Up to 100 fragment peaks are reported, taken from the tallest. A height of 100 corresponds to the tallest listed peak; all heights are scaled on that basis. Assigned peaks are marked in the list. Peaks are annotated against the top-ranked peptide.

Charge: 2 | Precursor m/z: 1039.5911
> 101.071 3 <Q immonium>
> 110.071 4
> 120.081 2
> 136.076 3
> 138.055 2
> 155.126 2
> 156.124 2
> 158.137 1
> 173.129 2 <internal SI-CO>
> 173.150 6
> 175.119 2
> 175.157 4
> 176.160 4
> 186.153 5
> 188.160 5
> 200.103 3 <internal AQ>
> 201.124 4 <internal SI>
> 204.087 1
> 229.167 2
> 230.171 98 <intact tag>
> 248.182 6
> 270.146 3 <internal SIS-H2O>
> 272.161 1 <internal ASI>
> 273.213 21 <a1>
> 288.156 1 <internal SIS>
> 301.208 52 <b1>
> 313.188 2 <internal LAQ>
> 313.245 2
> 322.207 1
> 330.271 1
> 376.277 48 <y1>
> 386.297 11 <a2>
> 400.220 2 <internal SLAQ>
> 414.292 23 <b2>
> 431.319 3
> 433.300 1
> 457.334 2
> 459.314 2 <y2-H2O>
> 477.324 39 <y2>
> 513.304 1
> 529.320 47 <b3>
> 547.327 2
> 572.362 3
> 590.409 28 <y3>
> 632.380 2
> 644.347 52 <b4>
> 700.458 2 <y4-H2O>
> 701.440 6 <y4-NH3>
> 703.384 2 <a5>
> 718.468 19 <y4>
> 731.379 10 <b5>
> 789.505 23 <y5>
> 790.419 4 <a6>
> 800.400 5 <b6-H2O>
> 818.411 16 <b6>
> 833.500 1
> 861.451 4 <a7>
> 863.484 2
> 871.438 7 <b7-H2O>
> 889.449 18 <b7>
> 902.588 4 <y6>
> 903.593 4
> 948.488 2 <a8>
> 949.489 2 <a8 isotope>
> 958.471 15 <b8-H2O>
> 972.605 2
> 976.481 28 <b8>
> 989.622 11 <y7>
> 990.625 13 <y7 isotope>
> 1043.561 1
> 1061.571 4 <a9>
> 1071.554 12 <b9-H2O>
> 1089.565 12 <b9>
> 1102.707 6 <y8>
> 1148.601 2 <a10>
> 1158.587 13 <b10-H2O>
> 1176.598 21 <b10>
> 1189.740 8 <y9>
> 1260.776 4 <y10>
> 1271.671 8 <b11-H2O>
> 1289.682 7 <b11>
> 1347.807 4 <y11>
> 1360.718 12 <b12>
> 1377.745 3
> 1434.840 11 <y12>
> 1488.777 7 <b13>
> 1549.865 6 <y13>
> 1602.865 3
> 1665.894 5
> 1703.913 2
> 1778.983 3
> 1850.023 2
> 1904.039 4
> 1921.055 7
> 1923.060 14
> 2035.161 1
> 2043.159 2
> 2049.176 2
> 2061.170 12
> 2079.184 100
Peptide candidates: {"(tmt)-AIDDSSASISLAQLTK(tmt)": "99%"}
Modified residues: a TMT 6/10/11-plex tag on the N-terminus and a TMT 6/10/11-plex tag on K16
Explained intensity: 76%
Bond coverage: 15 of 15
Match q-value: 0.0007
Residues whose order the peaks leave open: none

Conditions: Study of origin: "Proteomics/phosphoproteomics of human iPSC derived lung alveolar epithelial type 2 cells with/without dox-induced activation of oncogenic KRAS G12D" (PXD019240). The sample comes from Homo sapiens. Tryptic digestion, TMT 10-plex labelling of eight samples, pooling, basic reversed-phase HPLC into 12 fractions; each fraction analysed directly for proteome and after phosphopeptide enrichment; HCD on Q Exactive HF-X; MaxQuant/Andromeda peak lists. Recorded for this sample: strain: iPSC line with NKX2-1 GFP and SFTPC tdTomato reporters; material: iPSC-derived alveolar epithelial type 2 cells; genotype: doxycycline-inducible KRAS G12D in AAVS1; extract: whole proteome; tmt mix: doxycycline vs vehicle. For digestion, trypsin was used. Acquisition was done on Q Exactive HF-X. Fragments with a clear isotope pattern were recalculated as singly charged ions.